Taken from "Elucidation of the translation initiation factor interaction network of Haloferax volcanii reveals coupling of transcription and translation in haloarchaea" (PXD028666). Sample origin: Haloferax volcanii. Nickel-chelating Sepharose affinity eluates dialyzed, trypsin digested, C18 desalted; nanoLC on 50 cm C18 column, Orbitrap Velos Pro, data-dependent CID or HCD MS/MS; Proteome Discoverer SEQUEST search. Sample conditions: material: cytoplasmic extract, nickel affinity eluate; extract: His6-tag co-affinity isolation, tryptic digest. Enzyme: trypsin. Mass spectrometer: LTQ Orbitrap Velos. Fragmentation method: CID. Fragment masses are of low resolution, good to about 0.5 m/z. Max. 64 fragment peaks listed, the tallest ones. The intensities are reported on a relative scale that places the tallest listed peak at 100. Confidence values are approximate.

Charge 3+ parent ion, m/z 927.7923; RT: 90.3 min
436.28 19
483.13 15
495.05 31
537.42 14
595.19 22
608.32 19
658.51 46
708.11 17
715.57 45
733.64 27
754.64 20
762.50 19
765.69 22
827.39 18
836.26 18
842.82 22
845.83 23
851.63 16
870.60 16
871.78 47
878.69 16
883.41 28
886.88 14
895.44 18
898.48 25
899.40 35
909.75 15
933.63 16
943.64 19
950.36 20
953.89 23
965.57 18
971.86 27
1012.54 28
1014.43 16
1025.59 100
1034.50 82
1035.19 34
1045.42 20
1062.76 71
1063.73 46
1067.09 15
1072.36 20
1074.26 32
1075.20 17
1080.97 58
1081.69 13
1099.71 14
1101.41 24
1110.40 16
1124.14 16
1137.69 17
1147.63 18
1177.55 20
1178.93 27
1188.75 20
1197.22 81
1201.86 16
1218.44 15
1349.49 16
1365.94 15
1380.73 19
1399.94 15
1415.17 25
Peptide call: VLHESLTHGVDLIDTADSYGPAVSER [high, 90%]
Formula: C120H189N33O43; Theoretical neutral mass: 2780.3617 Da; Error: -2.4 ppm; Bonds covered: 8 of 25; Neutral mass: 2780.355 Da; Order taken from the database: V1-D11, T15-A16, P21-R26
Fragment matches: 1034.50 = b19^2 | 1062.76 = b20^2 | 1080.97 = y10 | 658.51 = y6 | 715.57 = y7 | 1415.17 = b13 | 765.69 = b14^2 | 842.82 = b16-H2O^2 | 595.19 = b11^2 | 1188.75 = b11 | 965.57 = y9 | 708.11 = b13^2 | 878.69 = y8